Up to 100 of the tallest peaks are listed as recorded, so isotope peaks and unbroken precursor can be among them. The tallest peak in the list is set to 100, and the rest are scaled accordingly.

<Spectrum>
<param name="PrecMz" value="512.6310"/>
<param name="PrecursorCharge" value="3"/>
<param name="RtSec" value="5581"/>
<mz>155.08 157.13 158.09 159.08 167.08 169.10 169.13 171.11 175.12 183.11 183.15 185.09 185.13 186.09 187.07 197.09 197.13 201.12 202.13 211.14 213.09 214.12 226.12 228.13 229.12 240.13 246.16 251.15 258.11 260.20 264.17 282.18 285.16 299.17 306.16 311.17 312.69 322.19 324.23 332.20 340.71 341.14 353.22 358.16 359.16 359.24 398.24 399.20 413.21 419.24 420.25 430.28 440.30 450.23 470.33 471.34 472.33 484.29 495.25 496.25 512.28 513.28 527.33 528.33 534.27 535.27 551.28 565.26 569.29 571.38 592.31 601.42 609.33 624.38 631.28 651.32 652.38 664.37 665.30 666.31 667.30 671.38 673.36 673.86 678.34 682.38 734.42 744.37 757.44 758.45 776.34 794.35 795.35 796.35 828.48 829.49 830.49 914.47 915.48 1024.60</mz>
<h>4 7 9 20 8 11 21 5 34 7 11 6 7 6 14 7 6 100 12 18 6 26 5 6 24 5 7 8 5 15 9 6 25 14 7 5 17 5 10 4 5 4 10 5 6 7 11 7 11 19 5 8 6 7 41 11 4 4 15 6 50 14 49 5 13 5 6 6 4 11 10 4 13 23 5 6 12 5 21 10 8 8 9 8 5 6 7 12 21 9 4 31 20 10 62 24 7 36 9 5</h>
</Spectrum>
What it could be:
* VNALNPVAGETPLLK 0.99
Mods: none
Monoisotopic mass: 1534.8719 Da
Error: -0.5 ppm
Bond coverage: 10 of 14
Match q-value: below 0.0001
From protein: Oxidoreductase, short chain dehydrogenase/reductase family (SPO0128, Q5LWS2)
Position in protein: 180-194
Stretches of unproven order: V1-N2, G9-E10, P12-L13, L14-K15
Assigned peaks: 197.09 -> b_2-NH3+ | 214.12 -> b_2+ | 228.13 -> internal VAG | 258.11 -> internal AGE | 260.20 -> y_2+ | 285.16 -> b_3+ | 299.17 -> internal NAL | 311.17 -> internal NPV | 324.23 -> internal PLL | 359.16 -> internal AGET | 398.24 -> b_4+ | 470.33 -> y_4+ | 471.34 -> y_4+ 13C | 495.25 -> b_5-NH3+ | 496.25 -> b_5-NH3+ 13C | 571.38 -> y_5+ | 592.31 -> b_6-NH3+ | 609.33 -> b_6+ | 757.44 -> y_7+ | 758.45 -> y_7+ 13C | 828.48 -> y_8+ | 829.49 -> y_8+ 13C | 830.49 -> y_8+ 13C2 | 1024.60 -> y_10+
Probably co-isolated: GLIRPDFDPPALAR [z=3] - 171.11 -> b_2+ | 175.12 -> y_1+ | 246.16 -> y_2+ | 359.24 -> y_3+ | 430.28 -> y_4+ | 440.30 -> b_4+ | 527.33 -> y_5+ | 624.38 -> y_6+ | 652.38 -> b_6+ | 914.47 -> b_8+

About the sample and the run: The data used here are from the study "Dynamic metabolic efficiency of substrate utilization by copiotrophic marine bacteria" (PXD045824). Species listed for the study: Alteromonas macleodii and Ruegeria pomeroyi DSS-3. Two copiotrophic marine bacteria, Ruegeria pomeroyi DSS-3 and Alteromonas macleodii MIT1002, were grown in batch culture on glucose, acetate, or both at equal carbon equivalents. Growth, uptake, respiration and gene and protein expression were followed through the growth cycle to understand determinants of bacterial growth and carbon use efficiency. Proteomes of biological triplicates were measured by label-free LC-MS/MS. Conditions of this sample: strain: DSS-3; material: cells; medium: acetate. Proteolysis: trypsin. Spectra from Orbitrap Fusion.